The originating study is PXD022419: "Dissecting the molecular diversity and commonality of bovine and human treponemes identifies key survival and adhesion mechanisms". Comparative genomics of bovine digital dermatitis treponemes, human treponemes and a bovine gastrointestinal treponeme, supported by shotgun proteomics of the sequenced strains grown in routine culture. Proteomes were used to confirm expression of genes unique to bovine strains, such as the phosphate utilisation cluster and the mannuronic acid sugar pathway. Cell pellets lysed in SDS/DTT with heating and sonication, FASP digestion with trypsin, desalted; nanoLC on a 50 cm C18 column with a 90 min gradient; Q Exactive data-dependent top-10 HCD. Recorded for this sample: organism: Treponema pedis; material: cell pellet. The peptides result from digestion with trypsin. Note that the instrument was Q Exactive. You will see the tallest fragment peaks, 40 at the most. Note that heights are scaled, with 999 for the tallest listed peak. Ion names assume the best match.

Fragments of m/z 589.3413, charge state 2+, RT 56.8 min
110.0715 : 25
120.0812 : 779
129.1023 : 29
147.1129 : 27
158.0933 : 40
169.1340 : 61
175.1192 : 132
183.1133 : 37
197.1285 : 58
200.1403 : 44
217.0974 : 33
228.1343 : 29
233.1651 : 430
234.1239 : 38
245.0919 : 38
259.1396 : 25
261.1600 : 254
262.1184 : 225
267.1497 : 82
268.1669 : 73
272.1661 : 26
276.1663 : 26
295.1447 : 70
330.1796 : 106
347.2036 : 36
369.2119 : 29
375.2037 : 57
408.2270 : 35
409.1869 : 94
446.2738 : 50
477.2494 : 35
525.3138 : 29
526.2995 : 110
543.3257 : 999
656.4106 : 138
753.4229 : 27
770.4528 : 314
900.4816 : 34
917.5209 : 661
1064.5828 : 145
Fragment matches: 120.0812 -> immonium F | 158.0933 -> y1-NH3 | 169.1340 -> internal PV-CO | 175.1192 -> y1 | 197.1285 -> internal PV | 200.1403 -> internal NI-CO | 228.1343 -> internal NI | 233.1651 -> a2 | 234.1239 -> internal FN-CO | 259.1396 -> y2-NH3 | 261.1600 -> b2 | 262.1184 -> internal FN | 267.1497 -> internal FF-CO | 268.1669 -> internal PVA | 272.1661 -> y5++ | 276.1663 -> y2 | 295.1447 -> internal FF | 330.1796 -> y3-NH3 | 347.2036 -> y3 | 369.2119 -> internal PVAT | 375.2037 -> internal FNI | 408.2270 -> b3 | 409.1869 -> internal FFN | 446.2738 -> y4 | 525.3138 -> y5-H2O | 526.2995 -> y5-NH3 | 543.3257 -> y5 | 656.4106 -> y6 | 753.4229 -> y7-NH3 | 770.4528 -> y7 | 917.5209 -> y8 | 1064.5828 -> y9
First choice: IFFNIPVATR
Est. probability: 0.99
Could also be: nothing close
Modifications: none
Precursor mass error: +2.1 ppm
Intensity explained: 95%
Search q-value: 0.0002
Source protein: Chemotaxis protein CheW (cheW-1, S6A3I6)
Location: 89-98
Precursor neutral mass: 1176.668 Da